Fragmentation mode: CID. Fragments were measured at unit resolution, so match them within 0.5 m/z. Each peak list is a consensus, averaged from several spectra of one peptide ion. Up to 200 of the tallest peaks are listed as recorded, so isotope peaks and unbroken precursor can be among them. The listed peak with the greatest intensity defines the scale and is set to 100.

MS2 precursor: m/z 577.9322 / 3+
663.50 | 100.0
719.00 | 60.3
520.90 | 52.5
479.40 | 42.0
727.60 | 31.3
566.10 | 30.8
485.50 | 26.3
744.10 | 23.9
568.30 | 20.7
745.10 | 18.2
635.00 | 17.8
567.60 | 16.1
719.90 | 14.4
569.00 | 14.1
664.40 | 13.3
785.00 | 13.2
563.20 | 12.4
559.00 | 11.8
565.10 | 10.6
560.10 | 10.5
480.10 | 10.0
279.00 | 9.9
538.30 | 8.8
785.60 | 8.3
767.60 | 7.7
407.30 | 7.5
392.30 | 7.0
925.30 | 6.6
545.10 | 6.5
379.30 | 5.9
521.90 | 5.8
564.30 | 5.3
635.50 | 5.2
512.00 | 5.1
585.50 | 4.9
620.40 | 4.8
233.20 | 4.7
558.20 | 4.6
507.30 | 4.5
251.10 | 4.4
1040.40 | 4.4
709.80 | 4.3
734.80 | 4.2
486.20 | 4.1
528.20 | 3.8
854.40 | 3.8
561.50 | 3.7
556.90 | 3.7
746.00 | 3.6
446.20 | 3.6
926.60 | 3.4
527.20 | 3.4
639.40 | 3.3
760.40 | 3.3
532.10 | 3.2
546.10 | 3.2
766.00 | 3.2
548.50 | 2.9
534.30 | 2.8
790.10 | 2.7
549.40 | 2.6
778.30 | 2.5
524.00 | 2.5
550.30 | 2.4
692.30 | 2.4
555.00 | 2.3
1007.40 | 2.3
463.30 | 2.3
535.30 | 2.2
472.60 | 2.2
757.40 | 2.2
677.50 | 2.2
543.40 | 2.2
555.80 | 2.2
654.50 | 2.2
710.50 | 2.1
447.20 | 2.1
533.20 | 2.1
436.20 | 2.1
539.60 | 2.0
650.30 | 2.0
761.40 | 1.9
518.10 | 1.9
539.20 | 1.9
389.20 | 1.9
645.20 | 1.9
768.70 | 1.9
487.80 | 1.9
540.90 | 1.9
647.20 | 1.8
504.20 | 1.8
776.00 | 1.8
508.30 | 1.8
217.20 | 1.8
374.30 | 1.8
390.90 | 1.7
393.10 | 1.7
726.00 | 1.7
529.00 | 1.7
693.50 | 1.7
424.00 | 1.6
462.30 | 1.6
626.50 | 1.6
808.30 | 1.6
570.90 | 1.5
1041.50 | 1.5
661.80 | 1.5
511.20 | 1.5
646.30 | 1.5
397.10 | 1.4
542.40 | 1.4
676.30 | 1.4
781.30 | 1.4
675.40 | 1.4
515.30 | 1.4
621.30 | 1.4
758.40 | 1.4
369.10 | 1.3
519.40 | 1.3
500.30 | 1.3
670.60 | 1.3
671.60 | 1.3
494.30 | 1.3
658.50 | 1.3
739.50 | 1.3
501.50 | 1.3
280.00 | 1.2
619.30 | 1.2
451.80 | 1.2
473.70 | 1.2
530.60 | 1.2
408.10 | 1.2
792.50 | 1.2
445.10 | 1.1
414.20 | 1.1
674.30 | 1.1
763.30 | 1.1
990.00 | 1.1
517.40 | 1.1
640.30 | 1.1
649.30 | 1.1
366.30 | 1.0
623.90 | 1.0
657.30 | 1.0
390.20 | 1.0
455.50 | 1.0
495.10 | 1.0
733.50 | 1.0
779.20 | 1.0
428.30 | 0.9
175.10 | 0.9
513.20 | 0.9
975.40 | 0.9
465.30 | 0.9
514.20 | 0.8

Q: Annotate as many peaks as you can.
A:
663.50  y13^2+
520.90  y10^2+
479.40  b9-H2O^2+
727.60  y14^2+
485.50  y14^3+
635.00  y12^2+
563.20  b5
279.00  b2
407.30  b3
392.30  y4
564.30  b5 iso1
620.40  y6
507.30  y5
251.10  a2
1040.40  y10
446.20  b4-H2O
692.30  b6
757.40  y7
508.30  y5 iso1
393.10  y4 iso1
1041.50  y10 iso1
621.30  y6 iso1
758.40  y7 iso1
408.10  b3 iso1

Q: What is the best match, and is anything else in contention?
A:
- YDQGVEPADHLDGSTK (confidence 0.99)